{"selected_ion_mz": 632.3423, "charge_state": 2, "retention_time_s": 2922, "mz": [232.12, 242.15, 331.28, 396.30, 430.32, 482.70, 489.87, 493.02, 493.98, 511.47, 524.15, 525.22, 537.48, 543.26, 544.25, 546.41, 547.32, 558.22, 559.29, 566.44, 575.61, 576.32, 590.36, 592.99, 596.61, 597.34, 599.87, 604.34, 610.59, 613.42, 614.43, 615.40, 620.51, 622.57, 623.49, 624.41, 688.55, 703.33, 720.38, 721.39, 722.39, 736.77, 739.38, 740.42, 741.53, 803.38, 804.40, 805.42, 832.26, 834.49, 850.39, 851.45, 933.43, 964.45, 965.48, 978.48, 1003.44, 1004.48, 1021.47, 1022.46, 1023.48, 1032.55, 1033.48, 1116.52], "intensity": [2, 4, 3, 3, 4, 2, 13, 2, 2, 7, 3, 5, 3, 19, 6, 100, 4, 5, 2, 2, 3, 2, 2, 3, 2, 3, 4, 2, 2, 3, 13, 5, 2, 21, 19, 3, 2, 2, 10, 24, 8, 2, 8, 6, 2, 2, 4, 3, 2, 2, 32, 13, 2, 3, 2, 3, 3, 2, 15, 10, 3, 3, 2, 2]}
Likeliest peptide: GDLKEYQVVGR (fairly confident, 90%)
Modified residues: none; Calculated mass: 1262.6619 Da; Matched intensity: 56%; Cleavages seen: 8 of 10; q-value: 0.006; Stretches of unproven order: G1-D2, G10-R11
Fragment annotation: 232.12 -> y2; 331.28 -> y3; 430.32 -> y4; 558.22 -> y5; 721.39 -> y6; 850.39 -> y7; 978.48 -> y8; 489.87 -> y8 2+; 546.41 -> y9 2+; 543.26 -> b5; 834.49 -> b7; 933.43 -> b8; 1032.55 -> b9; 396.30 -> b4-H2O; 525.22 -> b5-H2O; 544.25 -> b5 isotope; 559.29 -> y5 isotope; 722.39 -> y6 isotope; 851.45 -> y7 isotope; 1033.48 -> b9 isotope

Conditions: Sampled organism(s): Magallana gigas. Sample conditions: material: gill mitochondria; extract: phosphoprotein-enriched mitochondrial proteins. Digestion: trypsin. Fragmented by CID. Expect fragment mass errors of up to 0.5 m/z.